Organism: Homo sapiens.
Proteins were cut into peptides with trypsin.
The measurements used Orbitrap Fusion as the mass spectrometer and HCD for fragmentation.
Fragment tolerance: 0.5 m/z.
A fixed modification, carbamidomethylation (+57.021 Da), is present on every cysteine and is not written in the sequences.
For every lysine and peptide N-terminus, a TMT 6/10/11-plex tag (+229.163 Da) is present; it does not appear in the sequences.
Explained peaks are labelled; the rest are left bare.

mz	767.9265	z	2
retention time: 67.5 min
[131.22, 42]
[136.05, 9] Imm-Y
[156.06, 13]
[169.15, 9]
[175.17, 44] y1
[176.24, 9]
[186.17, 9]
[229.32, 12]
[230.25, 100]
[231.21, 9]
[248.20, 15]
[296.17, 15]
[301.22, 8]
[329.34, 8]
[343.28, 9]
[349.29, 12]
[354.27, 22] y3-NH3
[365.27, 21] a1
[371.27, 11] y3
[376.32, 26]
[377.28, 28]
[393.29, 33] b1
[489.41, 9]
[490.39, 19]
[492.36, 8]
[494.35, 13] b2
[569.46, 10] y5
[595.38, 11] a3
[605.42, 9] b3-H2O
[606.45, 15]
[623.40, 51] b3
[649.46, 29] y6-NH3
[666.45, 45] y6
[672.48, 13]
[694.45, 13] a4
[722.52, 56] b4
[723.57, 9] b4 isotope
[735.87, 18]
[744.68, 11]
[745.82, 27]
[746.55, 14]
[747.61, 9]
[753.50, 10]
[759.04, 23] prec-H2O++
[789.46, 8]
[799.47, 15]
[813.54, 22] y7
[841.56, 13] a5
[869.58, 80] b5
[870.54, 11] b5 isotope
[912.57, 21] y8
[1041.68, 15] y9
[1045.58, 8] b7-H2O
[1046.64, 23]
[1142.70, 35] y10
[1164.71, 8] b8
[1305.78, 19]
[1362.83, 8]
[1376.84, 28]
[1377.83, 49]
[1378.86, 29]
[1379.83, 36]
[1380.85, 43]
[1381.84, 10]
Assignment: YTEVFPPTPVR (secure)
Formula: C70[13C]4H112N15[15N]O19
Backbone bonds with an ion: 8 of 10
Source protein: Nucleolar protein 6 (NOL6, Q9H6R4)
Protein's organism: Homo sapiens
Neutral mass: 1533.838 Da
Order not shown by the fragments: P7-T8, P9-V10